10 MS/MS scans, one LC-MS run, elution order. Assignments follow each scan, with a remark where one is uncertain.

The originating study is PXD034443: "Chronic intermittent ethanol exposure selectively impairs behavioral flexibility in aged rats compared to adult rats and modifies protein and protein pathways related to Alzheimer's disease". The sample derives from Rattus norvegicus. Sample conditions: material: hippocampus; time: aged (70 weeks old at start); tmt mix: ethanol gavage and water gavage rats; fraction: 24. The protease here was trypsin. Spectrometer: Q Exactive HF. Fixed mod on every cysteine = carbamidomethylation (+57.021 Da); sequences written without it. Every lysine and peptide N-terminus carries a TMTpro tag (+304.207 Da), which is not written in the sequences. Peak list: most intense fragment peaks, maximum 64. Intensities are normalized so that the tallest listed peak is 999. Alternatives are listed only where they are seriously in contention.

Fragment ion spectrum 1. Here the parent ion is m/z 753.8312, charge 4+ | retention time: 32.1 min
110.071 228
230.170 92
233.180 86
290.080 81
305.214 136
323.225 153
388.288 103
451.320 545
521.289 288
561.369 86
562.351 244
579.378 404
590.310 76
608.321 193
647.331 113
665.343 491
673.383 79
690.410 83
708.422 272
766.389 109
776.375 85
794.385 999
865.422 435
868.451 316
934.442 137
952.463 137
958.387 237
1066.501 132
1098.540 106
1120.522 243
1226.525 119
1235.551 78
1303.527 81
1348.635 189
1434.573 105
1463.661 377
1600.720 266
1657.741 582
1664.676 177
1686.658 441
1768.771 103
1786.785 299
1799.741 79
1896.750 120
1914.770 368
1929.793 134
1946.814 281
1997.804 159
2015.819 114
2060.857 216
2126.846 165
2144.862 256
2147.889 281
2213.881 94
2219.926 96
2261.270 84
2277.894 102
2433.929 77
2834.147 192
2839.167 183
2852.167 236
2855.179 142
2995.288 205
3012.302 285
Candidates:
  TDSGEASNCEGHDLDTECEQK + a sodium ion in place of a proton (+21.982 Da) (site open) (confidence 90%)
Fragment annotation: 110.071 -> immonium H; 290.080 -> int CE; 305.214 -> whole tag; 451.320 -> y1; 521.289 -> b2; 561.369 -> y2-H2O; 562.351 -> y2-NH3; 579.378 -> y2; 590.310 -> b3-H2O; 608.321 -> b3; 647.331 -> b4-H2O; 665.343 -> b4; 690.410 -> y3-H2O; 708.422 -> y3; 766.389 -> a5; 776.375 -> b5-H2O; 794.385 -> b5; 865.422 -> b6; 868.451 -> y4; 934.442 -> b7-H2O; 1066.501 -> b8; 1098.540 -> y6; 1226.525 -> b9; 1235.551 -> y7; 1348.635 -> y8; 1463.661 -> y9; 1600.720 -> y10; 1657.741 -> y11; 1664.676 -> b13; 1768.771 -> y12-H2O; 1786.785 -> y12; 1896.750 -> b15-H2O; 1914.770 -> b15; 1929.793 -> y13-NH3; 1946.814 -> y13; 1997.804 -> b16-H2O; 2015.819 -> b16; 2060.857 -> y14; 2126.846 -> b17-H2O; 2144.862 -> b17; 2147.889 -> y15; 2433.929 -> b19; 3012.302 -> precursor

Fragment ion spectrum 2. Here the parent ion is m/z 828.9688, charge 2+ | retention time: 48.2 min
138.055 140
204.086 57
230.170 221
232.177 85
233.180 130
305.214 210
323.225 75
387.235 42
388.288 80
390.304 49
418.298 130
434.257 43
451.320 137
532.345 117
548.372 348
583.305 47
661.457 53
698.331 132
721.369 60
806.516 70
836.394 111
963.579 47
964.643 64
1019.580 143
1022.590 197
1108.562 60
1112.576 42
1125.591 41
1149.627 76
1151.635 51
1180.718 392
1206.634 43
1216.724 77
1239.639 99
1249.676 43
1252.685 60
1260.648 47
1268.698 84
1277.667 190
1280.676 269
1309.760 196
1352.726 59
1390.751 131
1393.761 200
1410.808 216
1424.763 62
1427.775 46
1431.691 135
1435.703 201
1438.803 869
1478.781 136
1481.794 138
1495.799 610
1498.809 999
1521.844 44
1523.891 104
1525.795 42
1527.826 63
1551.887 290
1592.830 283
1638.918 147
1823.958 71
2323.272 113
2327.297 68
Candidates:
  LNKTDEEIS (confidence 99%)
Modifications: only the fixed ones | Chemical formula: C59[13C]14H123N13[15N]4O25 | Monoisotopic mass: 1655.9227 Da | Error: +0.2 ppm | Matched intensity: 30%
Fragment annotation: 305.214 -> whole tag; 390.304 -> a1; 418.298 -> b1; 532.345 -> b2; 964.643 -> b3; 1108.562 -> y7-NH3; 1125.591 -> y7; 1180.718 -> b5; 1239.639 -> y8; 1309.760 -> b6; 1410.808 -> a7; 1438.803 -> b7; 1523.891 -> a8; 1551.887 -> b8

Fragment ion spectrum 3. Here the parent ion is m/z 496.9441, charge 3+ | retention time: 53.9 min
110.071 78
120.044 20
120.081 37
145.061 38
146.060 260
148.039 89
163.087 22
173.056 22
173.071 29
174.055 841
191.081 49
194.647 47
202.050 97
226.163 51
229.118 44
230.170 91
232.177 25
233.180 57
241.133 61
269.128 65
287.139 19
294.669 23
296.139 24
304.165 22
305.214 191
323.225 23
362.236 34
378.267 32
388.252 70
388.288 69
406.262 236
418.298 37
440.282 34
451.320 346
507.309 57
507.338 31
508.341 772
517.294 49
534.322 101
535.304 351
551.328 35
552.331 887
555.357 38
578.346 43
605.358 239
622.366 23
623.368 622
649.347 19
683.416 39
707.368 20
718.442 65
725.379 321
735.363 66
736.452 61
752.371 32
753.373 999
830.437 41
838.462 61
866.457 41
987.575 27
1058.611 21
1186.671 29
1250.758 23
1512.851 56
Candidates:
  TEW(+31.99)LDGK (confidence 90%)
Modifications: dioxidation on W3 | Chemical formula: C54[13C]14H107N11[15N]4O21 | Monoisotopic mass: 1487.8117 Da | Error: -0.8 ppm | Matched intensity: 56%
Fragment annotation: 145.061 -> int DG-CO; 173.056 -> int DG; 226.163 -> y1²⁺; 229.118 -> int LD; 305.214 -> whole tag; 378.267 -> a1; 406.262 -> b1; 451.320 -> y1; 507.309 -> a2; 508.341 -> y2; 517.294 -> b2-H2O; 535.304 -> b2; 605.358 -> y3-H2O; 623.368 -> y3; 718.442 -> y4-H2O; 725.379 -> a3; 735.363 -> b3-H2O; 736.452 -> y4; 753.373 -> b3; 838.462 -> a4; 866.457 -> b4

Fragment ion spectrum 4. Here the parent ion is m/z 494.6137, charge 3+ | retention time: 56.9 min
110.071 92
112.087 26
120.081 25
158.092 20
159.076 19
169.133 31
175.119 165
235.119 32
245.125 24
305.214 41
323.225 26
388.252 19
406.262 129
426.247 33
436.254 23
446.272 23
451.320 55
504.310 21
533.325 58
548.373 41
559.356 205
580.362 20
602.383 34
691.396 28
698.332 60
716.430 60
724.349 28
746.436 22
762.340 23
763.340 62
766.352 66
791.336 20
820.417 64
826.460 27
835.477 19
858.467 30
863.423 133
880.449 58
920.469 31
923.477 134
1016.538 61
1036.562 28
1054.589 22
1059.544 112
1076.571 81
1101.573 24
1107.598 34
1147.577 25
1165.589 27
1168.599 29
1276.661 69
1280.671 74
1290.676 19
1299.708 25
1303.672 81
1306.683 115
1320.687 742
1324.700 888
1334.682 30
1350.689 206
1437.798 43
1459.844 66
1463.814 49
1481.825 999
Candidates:
  TPVPSDIAISR plus a sodium ion in place of a proton (+21.982 Da), site not determined (confidence 90%)
Fragment annotation: 112.087 -> immonium R-NH3; 158.092 -> y1-NH3; 175.119 -> y1; 245.125 -> y2-NH3; 305.214 -> whole tag; 406.262 -> b1; 446.272 -> y4; 559.356 -> y5; 602.383 -> b3; 863.423 -> y8-NH3; 880.449 -> y8; 923.477 -> b6; 1036.562 -> b7; 1059.544 -> y10-NH3; 1076.571 -> y10; 1107.598 -> b8; 1481.825 -> precursor

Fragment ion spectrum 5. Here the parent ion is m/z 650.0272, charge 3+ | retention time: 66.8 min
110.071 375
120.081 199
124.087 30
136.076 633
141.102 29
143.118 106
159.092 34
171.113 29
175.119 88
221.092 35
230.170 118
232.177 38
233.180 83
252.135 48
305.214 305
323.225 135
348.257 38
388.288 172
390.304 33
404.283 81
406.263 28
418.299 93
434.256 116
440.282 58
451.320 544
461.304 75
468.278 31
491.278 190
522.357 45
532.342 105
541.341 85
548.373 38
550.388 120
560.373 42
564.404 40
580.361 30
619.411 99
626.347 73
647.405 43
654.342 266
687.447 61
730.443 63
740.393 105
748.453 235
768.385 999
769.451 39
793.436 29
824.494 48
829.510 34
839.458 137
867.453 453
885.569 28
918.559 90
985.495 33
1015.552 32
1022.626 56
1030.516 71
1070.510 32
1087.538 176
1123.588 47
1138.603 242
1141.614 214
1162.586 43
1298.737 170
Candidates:
  EGYNVYGIES(-18.01)VK (confidence 85%)
  EGYNVYGIE(-18.01)SVK (confidence 5%)
Modifications: dehydration on S10 | Chemical formula: C77[13C]14H140N16[15N]4O26 | Monoisotopic mass: 1947.0599 Da | Error: -0.1 ppm | Matched intensity: 60%
Fragment annotation, assuming the first: 136.076 -> immonium Y; 143.118 -> int GI-CO; 171.113 -> int GI; 221.092 -> int GY; 305.214 -> whole tag; 406.263 -> a1; 434.256 -> b1; 451.320 -> y1; 491.278 -> b2; 550.388 -> y2; 619.411 -> y3; 626.347 -> a3; 654.342 -> b3; 730.443 -> y4-H2O; 740.393 -> a4; 748.453 -> y4; 768.385 -> b4; 839.458 -> a5; 867.453 -> b5; 918.559 -> y6; 1030.516 -> b6; 1070.510 -> b7-NH3; 1087.538 -> b7

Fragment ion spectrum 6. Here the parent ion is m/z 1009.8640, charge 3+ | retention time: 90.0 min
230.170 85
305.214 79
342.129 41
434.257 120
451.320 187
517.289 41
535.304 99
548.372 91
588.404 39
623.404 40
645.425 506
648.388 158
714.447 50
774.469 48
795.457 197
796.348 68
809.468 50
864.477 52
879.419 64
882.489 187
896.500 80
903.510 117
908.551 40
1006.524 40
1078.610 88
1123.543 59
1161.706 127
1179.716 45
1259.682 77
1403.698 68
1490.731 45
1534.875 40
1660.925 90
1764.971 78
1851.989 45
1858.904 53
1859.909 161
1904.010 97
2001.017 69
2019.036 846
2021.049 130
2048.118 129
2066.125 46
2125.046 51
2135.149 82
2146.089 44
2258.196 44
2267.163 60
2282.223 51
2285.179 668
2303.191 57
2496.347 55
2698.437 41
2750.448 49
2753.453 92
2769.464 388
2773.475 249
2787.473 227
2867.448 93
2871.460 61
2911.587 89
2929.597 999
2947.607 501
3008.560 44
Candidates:
  ETLFSPVSTEEMLPRPPS(+79.97)PPK (confidence 98%)
Modifications: phosphorylation on S18 | Chemical formula: C121[13C]14H218N27[15N]4O42PS | Monoisotopic mass: 3026.5685 Da | Error: +0.5 ppm | Matched intensity: 38%
Fragment annotation: 305.214 -> whole tag; 434.257 -> b1; 451.320 -> y1; 517.289 -> b2-H2O; 535.304 -> b2; 548.372 -> y2; 645.425 -> y3; 648.388 -> b3; 714.447 -> y4-H3PO4; 795.457 -> b4; 864.477 -> b5-H2O; 882.489 -> b5; 908.551 -> y6-H3PO4; 1006.524 -> y6; 1078.610 -> b7; 1161.706 -> y8-H3PO4; 1259.682 -> y8; 1534.875 -> y11-H3PO4; 1764.971 -> y13-H3PO4; 1851.989 -> y14-H3PO4; 2048.118 -> y16-H3PO4; 2135.149 -> y17-H3PO4; 2146.089 -> y16; 2282.223 -> y18-H3PO4; 2285.179 -> b18-H3PO4; 2496.347 -> y20-H3PO4

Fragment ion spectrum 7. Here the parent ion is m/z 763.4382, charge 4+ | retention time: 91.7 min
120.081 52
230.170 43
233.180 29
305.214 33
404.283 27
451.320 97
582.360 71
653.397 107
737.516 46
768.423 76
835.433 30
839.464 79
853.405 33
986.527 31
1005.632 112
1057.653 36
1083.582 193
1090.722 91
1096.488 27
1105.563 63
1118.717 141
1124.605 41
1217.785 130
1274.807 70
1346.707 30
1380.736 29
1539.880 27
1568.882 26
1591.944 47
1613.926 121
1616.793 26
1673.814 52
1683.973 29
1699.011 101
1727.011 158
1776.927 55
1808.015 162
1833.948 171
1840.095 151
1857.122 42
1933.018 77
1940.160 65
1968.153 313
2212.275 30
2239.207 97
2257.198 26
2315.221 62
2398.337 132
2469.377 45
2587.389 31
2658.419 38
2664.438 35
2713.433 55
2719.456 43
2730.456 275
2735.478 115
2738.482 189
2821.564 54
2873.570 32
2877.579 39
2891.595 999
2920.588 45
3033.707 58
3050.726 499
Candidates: unknown

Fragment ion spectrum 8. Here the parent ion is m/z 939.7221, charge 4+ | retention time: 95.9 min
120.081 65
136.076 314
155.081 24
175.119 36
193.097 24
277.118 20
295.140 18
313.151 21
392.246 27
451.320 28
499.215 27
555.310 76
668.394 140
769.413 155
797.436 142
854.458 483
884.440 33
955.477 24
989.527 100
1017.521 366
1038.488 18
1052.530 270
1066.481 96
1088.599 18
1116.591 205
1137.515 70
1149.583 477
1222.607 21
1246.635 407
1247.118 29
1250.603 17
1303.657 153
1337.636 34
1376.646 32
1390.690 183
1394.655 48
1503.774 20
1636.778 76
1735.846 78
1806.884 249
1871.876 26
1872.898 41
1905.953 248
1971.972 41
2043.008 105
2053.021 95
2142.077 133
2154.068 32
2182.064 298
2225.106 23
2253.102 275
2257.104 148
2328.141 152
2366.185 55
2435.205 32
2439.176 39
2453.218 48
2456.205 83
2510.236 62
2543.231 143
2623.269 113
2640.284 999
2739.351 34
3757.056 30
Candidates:
  SYIEGYVPSQADVAVFEAISGPPPADLCHALR and a sodium ion in place of a proton (+21.982 Da), position not fixed by the fragments (confidence 90%)
Fragment annotation: 120.081 -> immonium F; 136.076 -> immonium Y; 155.081 -> int GP; 175.119 -> y1; 295.140 -> int PSQ-H2O; 313.151 -> int PSQ; 392.246 -> b1; 499.215 -> int PSQAD; 555.310 -> b2; 668.394 -> b3; 769.413 -> y6; 797.436 -> b4; 854.458 -> b5; 884.440 -> y7; 955.477 -> y8; 989.527 -> a6; 1017.521 -> b6; 1052.530 -> y9; 1088.599 -> a7; 1116.591 -> b7; 1149.583 -> y10; 1246.635 -> y11; 1303.657 -> y12; 1390.690 -> y13; 1503.774 -> y14; 1872.898 -> y17; 1971.972 -> y18; 2043.008 -> y19; 2142.077 -> y20; 2154.068 -> a17; 2182.064 -> b17; 2225.106 -> a18; 2253.102 -> b18; 2257.104 -> y21; 2328.141 -> y22; 2366.185 -> b19; 2435.205 -> b20-H2O; 2439.176 -> y23-NH3; 2453.218 -> b20; 2456.205 -> y23; 2510.236 -> b21; 2543.231 -> y24; 2623.269 -> y25-NH3; 2640.284 -> y25; 2739.351 -> y26

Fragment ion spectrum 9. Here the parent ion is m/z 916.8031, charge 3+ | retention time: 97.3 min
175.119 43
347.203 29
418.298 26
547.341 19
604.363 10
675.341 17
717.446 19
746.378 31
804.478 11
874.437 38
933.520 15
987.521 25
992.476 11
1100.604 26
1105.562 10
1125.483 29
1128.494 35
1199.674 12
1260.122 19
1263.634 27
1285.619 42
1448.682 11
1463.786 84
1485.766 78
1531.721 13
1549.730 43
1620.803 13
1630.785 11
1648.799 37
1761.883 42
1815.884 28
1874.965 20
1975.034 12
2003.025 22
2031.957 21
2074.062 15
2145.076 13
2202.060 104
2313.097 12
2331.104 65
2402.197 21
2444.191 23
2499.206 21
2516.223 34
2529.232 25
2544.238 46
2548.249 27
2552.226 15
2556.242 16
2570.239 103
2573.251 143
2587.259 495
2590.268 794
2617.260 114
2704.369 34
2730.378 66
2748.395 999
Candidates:
  LEGLSENTDYTVLLQAAQEATR, carrying a sodium ion in place of a proton (+21.982 Da) at an undetermined site (confidence 90%)
Fragment annotation: 175.119 -> y1; 347.203 -> y3; 418.298 -> b1; 547.341 -> b2; 604.363 -> b3; 675.341 -> y6; 717.446 -> b4; 746.378 -> y7; 804.478 -> b5; 874.437 -> y8; 933.520 -> b6; 987.521 -> y9; 1100.604 -> y10; 1199.674 -> y11; 1285.619 -> b9; 1448.682 -> b10; 1463.786 -> y13; 1531.721 -> b11-H2O; 1549.730 -> b11; 1620.803 -> a12; 1630.785 -> b12-H2O; 1648.799 -> b12; 1761.883 -> b13; 1815.884 -> y16; 1874.965 -> b14; 1975.034 -> a15; 2003.025 -> b15; 2031.957 -> y18; 2074.062 -> b16; 2202.060 -> y20; 2313.097 -> y21-H2O; 2331.104 -> y21; 2402.197 -> b19; 2748.395 -> precursor

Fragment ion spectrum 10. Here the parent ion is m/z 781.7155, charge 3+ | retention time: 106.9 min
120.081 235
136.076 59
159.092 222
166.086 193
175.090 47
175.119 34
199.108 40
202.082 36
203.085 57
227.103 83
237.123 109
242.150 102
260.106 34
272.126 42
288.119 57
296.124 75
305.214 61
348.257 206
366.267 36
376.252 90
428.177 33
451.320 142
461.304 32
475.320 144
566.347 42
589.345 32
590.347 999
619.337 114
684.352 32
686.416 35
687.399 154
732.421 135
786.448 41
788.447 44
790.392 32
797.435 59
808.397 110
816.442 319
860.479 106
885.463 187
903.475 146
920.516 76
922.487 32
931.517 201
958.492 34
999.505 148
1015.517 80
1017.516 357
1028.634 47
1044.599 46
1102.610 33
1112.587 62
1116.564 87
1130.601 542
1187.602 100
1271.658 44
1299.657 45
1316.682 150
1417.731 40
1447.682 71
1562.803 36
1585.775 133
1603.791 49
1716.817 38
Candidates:
  AVDPESNLWTEGMLQMAF (confidence 99%)
Modifications: only the fixed ones | Chemical formula: C98[13C]7H160N22[15N]2O32S2 | Monoisotopic mass: 2342.1247 Da | Error: -0.0 ppm | Matched intensity: 72%
Fragment annotation: 120.081 -> immonium F; 159.092 -> immonium W; 166.086 -> y1; 175.090 -> int MA-CO; 199.108 -> int PE-CO; 202.082 -> int SN; 203.085 -> int MA; 227.103 -> int PE; 237.123 -> y2; 242.150 -> int LQ; 260.106 -> int QM; 288.119 -> int TEG; 305.214 -> whole tag; 348.257 -> a1; 376.252 -> b1; 428.177 -> int PESN; 475.320 -> b2; 590.347 -> b3; 687.399 -> b4; 788.447 -> a5; 816.442 -> b5; 885.463 -> b6-H2O; 903.475 -> b6; 999.505 -> b7-H2O; 1017.516 -> b7; 1102.610 -> a8; 1112.587 -> b8-H2O; 1130.601 -> b8; 1299.657 -> b9-NH3; 1316.682 -> b9; 1417.731 -> b10; 1585.775 -> b12-H2O; 1603.791 -> b12; 1716.817 -> b13-H2O